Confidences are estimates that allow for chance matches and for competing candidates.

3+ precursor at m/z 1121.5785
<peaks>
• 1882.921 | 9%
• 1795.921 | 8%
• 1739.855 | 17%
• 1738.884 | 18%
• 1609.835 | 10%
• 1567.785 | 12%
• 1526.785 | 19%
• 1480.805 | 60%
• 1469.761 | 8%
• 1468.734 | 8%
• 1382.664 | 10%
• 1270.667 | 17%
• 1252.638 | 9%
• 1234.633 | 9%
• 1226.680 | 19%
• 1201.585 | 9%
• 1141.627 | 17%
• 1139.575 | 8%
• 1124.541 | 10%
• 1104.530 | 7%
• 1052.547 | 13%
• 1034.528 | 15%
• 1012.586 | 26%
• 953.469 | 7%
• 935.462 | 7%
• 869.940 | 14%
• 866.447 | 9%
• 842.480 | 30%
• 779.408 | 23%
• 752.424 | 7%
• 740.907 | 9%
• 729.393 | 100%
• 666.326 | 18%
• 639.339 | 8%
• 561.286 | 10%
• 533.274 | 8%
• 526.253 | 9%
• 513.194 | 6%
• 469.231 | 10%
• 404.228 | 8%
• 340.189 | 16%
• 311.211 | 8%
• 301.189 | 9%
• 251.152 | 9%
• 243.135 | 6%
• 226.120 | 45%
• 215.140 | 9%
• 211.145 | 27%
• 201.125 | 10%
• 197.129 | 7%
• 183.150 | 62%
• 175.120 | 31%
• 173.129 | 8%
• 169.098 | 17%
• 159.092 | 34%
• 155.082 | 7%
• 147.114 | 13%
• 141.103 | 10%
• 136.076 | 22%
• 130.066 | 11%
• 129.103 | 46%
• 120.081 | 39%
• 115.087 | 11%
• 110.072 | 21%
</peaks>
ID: LHQDTAISSVSITDVWEPLEEGLLPVEQTR
Match probability: 0.75
Also possible: LHQDTAISSVSITDVWEPIEEGLLPVEQTR (confidence 0.20)
Leucine and isoleucine cannot be told apart here.
Precursor neutral mass: 3361.714 Da
Peak identities (first sequence): y1 +R 175.120 | y3 +QT 404.228 | y4 +E 533.274 | y6 +PV 729.393 | y7 +L 842.480 | y9 +GL 1012.586 | y10 +E 1141.627 | y11 +E 1270.667 | y13 +PL 1480.805 | y13++ 740.907 | y14 +E 1609.835 | y15 +W 1795.921 | b2 +LH 251.152 | b6 666.326 | b7 +I 779.408 | b8 +S 866.447 | b9 +S 953.469 | b10 +V 1052.547 | b11 +S 1139.575 | b12 +I 1252.638 | b14 +TD 1468.734 | b15 +V 1567.785 | b17 +WE 1882.921 | b9-H2O 935.462 | b10-H2O 1034.528 | b11-H2O++ 561.286 | b12-H2O 1234.633 | int. IS-CO 173.129 | int. PL-CO 183.150 | int. PV 197.129 | int. IS 201.125 | int. PL 211.145 | int. IT 215.140 | int. LE 243.135 | int. EPL 340.189 | int. EPLE 469.231 | int. PLEEG 526.253 | int. PLEEGL 639.339 | H immonium 110.072 | W immonium 159.092

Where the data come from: Protease: trypsin. Fragmentation type: HCD.